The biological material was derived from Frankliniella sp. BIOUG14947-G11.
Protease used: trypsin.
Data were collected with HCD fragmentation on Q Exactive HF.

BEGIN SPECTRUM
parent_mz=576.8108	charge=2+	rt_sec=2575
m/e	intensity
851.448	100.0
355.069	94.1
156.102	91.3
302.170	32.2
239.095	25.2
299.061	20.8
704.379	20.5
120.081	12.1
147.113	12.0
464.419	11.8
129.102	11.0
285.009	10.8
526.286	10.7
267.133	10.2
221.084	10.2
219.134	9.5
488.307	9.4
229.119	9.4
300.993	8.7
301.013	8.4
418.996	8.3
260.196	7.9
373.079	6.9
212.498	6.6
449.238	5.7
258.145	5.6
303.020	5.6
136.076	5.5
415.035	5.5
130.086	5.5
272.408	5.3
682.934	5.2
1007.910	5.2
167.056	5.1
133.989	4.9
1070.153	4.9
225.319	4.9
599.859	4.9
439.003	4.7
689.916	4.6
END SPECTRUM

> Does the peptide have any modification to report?
Yes. On the peptide: lactylation on K2.

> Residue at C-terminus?
The residue is lysine (K).

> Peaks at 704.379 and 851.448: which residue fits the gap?
Taking the difference yields 147.069, in agreement with phenylalanine (F), residue mass 147.068.

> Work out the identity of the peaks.
y1 = 147.11, y2 = 260.20, y4 = 488.31, y6 = 704.38, y7 = 851.45, y8 2+ = 526.29, b2 = 302.17, b3 = 449.24, y1-H2O = 129.10, y1-NH3 = 130.09, b4-NH3 2+ = 267.13, imm F = 120.08

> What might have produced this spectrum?
TK[+72.0211]FTDEVLK
Posterior probability: 0.90

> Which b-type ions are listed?
b2 and b3.

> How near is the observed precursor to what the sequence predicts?
The computed m/z is 576.8110; the error is therefore -0.3 ppm.

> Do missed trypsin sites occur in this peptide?
Missed sites: 0.

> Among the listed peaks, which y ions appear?
y1, y2, y4, y6, y7 and y8.